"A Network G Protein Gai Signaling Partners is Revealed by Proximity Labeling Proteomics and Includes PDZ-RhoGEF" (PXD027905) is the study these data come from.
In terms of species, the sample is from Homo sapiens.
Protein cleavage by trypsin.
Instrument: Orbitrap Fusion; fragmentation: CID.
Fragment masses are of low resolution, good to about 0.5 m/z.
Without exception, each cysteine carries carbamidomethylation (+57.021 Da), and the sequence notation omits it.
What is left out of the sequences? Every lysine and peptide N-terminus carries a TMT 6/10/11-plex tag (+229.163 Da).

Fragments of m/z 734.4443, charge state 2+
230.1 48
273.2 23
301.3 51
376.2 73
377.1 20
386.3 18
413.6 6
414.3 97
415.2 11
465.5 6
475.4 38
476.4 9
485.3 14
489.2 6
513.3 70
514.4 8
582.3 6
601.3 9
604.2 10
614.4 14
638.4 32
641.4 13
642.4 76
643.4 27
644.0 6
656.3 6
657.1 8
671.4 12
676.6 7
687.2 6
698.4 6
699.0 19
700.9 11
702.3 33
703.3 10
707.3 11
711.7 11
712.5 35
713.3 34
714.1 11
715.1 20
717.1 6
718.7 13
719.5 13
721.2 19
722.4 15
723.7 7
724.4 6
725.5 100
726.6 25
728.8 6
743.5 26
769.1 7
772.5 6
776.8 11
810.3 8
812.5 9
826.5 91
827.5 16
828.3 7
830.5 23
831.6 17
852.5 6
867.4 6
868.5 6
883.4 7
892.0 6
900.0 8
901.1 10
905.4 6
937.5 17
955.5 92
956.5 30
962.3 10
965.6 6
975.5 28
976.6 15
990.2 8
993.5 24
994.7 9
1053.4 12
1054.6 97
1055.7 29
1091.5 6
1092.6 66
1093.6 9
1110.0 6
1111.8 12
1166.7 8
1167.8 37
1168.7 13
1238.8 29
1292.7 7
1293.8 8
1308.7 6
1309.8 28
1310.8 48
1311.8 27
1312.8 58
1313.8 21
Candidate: ALVETSYVK
Certainty: high, 99%
Monoisotopic mass: 1466.8750 Da | Precursor error: -0.7 ppm | Intensity explained: 56% | Cleavages seen: 8 of 8 | Precursor neutral mass: 1466.874 Da | Order not fixed by the main ion series: none
What each peak is: 273.2 is a1, 301.3 is b1, 376.2 is y1, 377.1 is y1 M+1, 386.3 is a2, 414.3 is b2, 415.2 is b2 M+1, 475.4 is y2, 476.4 is y2 M+1, 485.3 is a3, 513.3 is b3, 514.4 is b3 M+1, 614.4 is a4, 638.4 is y3, 642.4 is b4, 643.4 is b4 M+1, 743.5 is b5, 812.5 is b6-H2O, 826.5 is y5, 827.5 is y5 M+1, 830.5 is b6, 937.5 is y6-H2O, 955.5 is y6, 956.5 is y6 M+1, 965.6 is a7, 975.5 is b7-H2O, 976.6 is b7-H2O M+1, 993.5 is b7, 994.7 is b7 M+1, 1054.6 is y7, 1055.7 is y7 M+1, 1092.6 is b8, 1093.6 is b8 M+1, 1167.8 is y8, 1168.7 is y8 M+1